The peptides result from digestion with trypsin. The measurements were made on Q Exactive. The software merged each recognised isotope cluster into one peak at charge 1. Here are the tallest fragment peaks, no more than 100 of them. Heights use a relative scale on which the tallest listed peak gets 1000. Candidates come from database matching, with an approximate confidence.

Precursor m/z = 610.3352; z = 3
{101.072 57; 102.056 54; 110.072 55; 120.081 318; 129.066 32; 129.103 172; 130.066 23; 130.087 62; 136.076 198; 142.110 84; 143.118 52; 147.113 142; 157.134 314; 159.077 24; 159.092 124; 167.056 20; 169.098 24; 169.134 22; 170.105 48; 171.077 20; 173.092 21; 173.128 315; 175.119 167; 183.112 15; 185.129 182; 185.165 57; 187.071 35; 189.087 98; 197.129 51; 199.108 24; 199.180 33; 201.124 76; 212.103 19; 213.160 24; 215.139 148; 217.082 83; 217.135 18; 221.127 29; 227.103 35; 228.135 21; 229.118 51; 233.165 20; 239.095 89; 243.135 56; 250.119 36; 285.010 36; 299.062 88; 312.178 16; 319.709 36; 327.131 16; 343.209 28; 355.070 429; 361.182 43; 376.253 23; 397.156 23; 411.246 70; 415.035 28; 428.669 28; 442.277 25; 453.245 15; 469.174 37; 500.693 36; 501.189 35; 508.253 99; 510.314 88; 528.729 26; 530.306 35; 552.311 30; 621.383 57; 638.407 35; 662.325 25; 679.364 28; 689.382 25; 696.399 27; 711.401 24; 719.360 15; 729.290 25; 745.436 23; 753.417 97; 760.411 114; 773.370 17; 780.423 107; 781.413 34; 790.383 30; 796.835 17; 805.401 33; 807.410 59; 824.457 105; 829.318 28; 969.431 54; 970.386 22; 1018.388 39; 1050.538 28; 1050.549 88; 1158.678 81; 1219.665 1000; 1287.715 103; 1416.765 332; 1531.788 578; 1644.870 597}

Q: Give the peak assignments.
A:
175.119  y1
745.436  y6
530.306  y9(2+)
1158.678  y10
1287.715  y11
1416.765  y12
1531.788  y13
1644.870  y14
185.129  b2
157.134  a2
101.072  immonium Q
102.056  immonium E
120.081  immonium F

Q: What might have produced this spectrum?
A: ALLDEEVGTRPVVFQR (99%)

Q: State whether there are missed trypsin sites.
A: Missed cleavages: none.

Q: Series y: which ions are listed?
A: y1, y6, y9, y10, y11, y12, y13 and y14.